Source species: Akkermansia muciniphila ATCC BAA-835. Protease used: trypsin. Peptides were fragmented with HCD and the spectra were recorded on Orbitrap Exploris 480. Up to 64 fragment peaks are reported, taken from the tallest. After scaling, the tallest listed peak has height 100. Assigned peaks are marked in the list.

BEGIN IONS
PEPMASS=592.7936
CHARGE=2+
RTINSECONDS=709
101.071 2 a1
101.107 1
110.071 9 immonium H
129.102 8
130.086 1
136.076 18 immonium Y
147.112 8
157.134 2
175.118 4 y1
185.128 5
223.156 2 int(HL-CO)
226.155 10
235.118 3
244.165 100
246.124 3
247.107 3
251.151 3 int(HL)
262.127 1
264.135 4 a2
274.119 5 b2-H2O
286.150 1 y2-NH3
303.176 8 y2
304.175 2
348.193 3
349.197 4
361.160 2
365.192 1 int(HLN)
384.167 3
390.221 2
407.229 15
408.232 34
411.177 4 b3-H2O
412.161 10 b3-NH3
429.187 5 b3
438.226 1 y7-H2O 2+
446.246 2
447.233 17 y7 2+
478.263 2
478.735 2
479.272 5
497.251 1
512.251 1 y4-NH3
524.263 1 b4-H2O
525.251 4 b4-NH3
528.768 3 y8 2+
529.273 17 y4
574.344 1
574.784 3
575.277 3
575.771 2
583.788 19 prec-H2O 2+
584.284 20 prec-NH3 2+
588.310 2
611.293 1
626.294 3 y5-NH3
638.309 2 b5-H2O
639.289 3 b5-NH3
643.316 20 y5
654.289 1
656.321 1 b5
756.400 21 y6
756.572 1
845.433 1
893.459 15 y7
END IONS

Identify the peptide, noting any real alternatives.
QYHLNPEQR, probability 99%